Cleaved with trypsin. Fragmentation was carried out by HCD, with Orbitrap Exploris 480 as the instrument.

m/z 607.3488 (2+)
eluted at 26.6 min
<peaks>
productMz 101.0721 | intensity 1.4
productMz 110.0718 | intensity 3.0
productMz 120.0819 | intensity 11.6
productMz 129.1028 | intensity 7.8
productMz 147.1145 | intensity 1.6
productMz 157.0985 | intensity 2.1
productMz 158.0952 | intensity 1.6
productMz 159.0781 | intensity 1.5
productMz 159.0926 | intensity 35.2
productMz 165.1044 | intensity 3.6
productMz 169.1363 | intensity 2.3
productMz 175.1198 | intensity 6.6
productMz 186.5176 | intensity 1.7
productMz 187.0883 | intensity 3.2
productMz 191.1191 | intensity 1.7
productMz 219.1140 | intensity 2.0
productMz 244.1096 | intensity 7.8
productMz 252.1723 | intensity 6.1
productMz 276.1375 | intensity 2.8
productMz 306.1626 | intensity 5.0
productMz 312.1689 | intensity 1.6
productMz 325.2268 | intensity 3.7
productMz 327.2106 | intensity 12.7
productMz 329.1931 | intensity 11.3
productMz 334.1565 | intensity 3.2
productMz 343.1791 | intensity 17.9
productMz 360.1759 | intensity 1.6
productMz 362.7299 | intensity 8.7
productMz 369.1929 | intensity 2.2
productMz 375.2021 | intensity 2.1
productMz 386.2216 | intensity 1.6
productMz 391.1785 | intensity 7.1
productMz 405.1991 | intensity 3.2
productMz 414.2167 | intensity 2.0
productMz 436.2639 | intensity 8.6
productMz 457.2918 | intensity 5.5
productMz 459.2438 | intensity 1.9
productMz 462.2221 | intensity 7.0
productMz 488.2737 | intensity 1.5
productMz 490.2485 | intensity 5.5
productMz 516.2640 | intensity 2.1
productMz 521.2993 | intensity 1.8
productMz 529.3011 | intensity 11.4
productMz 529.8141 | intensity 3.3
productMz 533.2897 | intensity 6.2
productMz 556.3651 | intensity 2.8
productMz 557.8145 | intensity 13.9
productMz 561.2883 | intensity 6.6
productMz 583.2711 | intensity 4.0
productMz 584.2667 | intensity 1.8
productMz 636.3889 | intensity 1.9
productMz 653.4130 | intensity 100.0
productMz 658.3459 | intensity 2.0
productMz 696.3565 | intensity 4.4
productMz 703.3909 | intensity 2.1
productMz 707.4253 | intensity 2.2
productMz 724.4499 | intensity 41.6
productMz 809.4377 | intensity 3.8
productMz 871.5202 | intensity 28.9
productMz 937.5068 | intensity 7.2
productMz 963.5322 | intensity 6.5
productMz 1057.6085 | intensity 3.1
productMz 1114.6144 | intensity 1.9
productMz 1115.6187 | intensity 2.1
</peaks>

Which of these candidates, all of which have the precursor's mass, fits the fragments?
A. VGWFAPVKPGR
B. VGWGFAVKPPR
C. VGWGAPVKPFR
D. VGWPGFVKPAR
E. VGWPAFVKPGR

Pick A, VGWFAPVKPGR. The b and y ions that match come to 19 for A, 9 for B, 9 for C, 9 for D and 13 for E.

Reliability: very strong, 99%
Peak labels:
175.1198: y1 +R
329.1931: y3 +PG
457.2918: y4 +K
556.3651: y5 +V
653.4130: y6 +P
327.2106: y6^2+
724.4499: y7 +A
362.7299: y7^2+
871.5202: y8 +F
436.2639: y8^2+
1057.6085: y9 +W
529.3011: y9^2+
1114.6144: y10 +G
557.8145: y10^2+
157.0985: b2 +VG
343.1791: b3 +W
490.2485: b4 +F
561.2883: b5 +A
658.3459: b6 +P
158.0952: y1-NH3
312.1689: y3-NH3
636.3889: y6-NH3
707.4253: y7-NH3
129.1028: a2
533.2897: a5
191.1191: int. FA-CO
219.1140: int. FA
244.1096: int. GW
306.1626: int. WF-CO
325.2268: int. PVK
334.1565: int. WF
391.1785: int. GWF
120.0819: imm F
159.0926: imm W
1115.6187: y10 13C